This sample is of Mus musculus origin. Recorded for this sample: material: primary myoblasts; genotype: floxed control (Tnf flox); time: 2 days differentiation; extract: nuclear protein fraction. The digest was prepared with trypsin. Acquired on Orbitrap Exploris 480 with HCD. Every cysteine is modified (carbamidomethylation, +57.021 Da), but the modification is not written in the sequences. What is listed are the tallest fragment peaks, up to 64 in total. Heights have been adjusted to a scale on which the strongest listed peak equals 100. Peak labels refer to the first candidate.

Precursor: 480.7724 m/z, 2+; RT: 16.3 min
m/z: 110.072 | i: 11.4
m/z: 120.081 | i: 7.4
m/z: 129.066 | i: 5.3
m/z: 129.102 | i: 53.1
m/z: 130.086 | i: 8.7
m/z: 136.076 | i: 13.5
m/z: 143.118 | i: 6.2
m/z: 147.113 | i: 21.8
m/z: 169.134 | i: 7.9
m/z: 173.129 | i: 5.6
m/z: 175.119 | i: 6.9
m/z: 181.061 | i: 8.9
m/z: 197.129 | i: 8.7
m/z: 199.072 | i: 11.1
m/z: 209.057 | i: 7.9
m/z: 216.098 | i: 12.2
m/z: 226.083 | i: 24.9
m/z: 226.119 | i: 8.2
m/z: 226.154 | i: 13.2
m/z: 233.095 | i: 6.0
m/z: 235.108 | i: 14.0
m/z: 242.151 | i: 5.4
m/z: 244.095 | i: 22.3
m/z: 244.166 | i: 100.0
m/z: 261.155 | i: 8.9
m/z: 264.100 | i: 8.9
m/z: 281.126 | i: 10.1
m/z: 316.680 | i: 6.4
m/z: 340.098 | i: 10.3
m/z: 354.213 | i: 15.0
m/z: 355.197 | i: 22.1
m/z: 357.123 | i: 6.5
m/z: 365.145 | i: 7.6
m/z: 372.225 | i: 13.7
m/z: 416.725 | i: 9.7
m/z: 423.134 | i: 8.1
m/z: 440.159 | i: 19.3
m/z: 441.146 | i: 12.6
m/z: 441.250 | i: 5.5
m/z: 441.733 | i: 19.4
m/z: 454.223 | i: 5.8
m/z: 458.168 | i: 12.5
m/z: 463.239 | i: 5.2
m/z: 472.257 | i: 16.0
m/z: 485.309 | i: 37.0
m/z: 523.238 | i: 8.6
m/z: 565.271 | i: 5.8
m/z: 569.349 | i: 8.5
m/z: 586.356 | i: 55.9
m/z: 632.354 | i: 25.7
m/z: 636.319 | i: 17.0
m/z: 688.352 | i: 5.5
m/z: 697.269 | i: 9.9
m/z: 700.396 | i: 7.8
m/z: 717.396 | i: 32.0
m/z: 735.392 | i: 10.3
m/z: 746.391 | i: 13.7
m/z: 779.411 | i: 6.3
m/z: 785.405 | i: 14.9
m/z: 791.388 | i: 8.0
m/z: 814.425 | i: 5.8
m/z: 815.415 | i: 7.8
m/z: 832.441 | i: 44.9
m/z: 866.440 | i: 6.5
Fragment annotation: {"147.113": "y1 +K", "261.155": "y2 +N", "523.238": "y4 +MM", "636.319": "y5 +L", "735.392": "y6 +V", "832.441": "y7 +P", "416.725": "y7++", "226.154": "b2 +KP", "569.349": "b5 +VLM", "700.396": "b6 +M", "814.425": "b7 +N", "129.102": "y1-H2O", "130.086": "y1-NH3", "815.415": "y7-NH3", "472.257": "precursor-NH3++"}
Plausible peptides: {"KPVLMMNK": "99%"}
Chemical formula: C42H77N11O10S2
Monoisotopic mass: 959.5296 Da
Precursor error: +0.6 ppm
Explained intensity: 26%
Bonds covered: 7 of 7
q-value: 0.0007
From protein: Elongation factor 2 (Eef2, P58252)
Protein positions: 152-159
Species: Mus musculus
Neutral mass: 959.530 Da
Order not fixed by the main ion series: none